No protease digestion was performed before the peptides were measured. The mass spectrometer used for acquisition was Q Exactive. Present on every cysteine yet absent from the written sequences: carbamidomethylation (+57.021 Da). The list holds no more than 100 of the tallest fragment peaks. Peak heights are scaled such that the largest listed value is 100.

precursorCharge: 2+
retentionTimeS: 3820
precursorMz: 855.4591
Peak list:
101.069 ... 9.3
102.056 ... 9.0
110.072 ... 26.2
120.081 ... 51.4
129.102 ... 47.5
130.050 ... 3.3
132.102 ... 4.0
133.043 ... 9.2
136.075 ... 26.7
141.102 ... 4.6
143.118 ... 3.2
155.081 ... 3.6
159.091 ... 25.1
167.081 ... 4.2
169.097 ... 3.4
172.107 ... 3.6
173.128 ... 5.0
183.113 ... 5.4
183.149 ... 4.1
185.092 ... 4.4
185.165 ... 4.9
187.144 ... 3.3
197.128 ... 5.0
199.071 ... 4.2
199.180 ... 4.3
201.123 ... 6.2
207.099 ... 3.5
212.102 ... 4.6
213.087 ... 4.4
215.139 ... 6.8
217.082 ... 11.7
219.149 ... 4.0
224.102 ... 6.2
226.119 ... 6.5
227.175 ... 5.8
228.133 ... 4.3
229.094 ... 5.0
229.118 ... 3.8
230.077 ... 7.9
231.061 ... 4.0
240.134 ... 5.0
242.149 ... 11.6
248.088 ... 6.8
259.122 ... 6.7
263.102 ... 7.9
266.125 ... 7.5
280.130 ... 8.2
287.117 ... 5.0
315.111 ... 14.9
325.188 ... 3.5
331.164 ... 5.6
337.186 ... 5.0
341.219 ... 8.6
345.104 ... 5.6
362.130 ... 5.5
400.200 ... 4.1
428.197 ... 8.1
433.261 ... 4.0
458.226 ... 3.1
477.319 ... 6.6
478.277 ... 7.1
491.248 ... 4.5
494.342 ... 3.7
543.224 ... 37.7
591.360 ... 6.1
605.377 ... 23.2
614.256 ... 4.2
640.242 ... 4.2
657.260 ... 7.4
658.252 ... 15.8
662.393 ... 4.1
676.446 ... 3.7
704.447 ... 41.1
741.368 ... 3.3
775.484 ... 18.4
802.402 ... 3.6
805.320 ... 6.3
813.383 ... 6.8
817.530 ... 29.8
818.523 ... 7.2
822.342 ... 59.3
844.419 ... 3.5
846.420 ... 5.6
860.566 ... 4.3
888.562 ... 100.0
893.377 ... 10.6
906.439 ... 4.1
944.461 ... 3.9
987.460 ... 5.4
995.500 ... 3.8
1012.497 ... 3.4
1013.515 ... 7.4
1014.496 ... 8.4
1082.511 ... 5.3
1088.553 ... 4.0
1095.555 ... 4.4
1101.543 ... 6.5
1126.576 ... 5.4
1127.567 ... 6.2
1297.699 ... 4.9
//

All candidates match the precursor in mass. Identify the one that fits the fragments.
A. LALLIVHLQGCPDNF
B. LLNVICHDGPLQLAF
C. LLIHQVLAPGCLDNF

C (LLIHQVLAPGCLDNF).

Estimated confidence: very high
Matched peaks: Q immonium (101.069) | H immonium (110.072) | F immonium (120.081) | C(cam) immonium (133.043) | a2 (199.180) | internal APG (226.119) | b2 (227.175) | y2-NH3 (263.102) | y2 (280.130) | internal PGC (315.111) | internal QVL (341.219) | internal PGCL (428.197) | b4 (477.319) | internal IHQV (478.277) | internal PGCLD (543.224) | b5 (605.377) | a6 (676.446) | b6 (704.447) | y7-NH3 (805.320) | b7 (817.530) | y7 (822.342) | a8 (860.566) | b8 (888.562) | y8 (893.377)